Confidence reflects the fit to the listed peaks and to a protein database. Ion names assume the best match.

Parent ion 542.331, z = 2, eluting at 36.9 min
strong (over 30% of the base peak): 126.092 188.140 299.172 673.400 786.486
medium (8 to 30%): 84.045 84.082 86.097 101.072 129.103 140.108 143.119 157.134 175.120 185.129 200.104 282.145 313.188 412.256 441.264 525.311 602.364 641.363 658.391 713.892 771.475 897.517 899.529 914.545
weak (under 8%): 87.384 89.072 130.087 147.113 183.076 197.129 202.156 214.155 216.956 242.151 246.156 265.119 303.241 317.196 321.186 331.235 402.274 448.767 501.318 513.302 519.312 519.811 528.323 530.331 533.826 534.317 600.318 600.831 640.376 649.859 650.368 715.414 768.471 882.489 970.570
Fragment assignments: 147.113 is y1, 331.235 is y2, 402.274 is y3, 530.331 is y4, 658.391 is y5, 771.475 is y6, 899.529 is y7, 970.570 is y8, 185.129 is b2, 313.188 is b3, 129.103 is y1-H2O, 130.087 is y1-NH3, 513.302 is y4-NH3, 641.363 is y5-NH3, 321.186 is y5-NH3^2, 157.134 is a2, 84.045 is Q-NH3 immonium, 84.082 is K-NH3 immonium, 86.097 is L/I immonium, 101.072 is Q immonium
Candidate: LAQIQQAK[+56.0262]K
Certainty: high, 90%
Theoretical neutral mass: 1082.6448 Da; Share of listed intensity explained: 26%; Bonds covered: 8 of 8; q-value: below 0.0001; Neutral mass: 1082.647 Da

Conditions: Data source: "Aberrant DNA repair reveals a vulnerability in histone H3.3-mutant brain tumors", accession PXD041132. Species sampled: Homo sapiens. Sample conditions: strain: U2OS; material: cells (histone gel bands from total extract). Digested with trypsin. Instrument and fragmentation method: Q Exactive HF, HCD.